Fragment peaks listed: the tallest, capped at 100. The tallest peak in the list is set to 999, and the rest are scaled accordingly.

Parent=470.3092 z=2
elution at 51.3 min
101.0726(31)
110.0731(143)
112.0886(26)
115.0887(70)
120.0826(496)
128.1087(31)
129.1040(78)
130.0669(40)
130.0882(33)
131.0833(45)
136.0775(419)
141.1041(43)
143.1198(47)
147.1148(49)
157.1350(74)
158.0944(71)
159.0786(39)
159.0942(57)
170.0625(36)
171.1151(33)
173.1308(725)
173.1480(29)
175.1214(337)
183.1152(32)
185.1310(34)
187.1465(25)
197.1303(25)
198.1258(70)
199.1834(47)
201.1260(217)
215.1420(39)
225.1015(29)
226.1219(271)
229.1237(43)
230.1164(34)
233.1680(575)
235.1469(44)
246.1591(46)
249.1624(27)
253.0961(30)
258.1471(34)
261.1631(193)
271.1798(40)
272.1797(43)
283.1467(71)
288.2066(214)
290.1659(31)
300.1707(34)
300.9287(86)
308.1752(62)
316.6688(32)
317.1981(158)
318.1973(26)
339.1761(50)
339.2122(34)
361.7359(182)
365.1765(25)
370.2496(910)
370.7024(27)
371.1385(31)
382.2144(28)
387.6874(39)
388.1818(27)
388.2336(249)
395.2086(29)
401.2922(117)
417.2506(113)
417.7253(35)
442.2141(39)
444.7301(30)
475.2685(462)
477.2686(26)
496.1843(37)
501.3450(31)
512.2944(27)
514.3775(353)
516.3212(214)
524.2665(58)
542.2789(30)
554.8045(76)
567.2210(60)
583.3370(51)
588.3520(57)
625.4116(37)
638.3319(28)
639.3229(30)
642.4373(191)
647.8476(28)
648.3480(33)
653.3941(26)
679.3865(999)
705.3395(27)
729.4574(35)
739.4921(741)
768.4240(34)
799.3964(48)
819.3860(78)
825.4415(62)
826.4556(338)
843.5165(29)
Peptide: SIPQILIR [99%]
Precursor mass error: +13.3 ppm; Matched intensity: 36%; Bond coverage: 6 of 7; Neutral mass: 938.604 Da
Labelled peaks:
ion	m/z
immonium Q	101.0726
immonium R-NH3	112.0886
y1-NH3	158.0944
a2	173.1308
y1	175.1214
b2-H2O	183.1152
b2	201.1260
y2-NH3	271.1798
y2	288.2066
y6-NH3(2+)	361.7359
y6(2+)	370.2496
y3	401.2922
y4	514.3775
y5-NH3	625.4116
y5	642.4373
y6	739.4921

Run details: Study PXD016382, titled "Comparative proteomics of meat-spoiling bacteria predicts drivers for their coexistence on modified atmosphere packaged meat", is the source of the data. The sample: material: bacterial cells; medium: meat simulation medium; time: exponential growth phase. Protein digestion was performed with trypsin. Peptides were fragmented with HCD and the spectra were recorded on Q Exactive HF-X.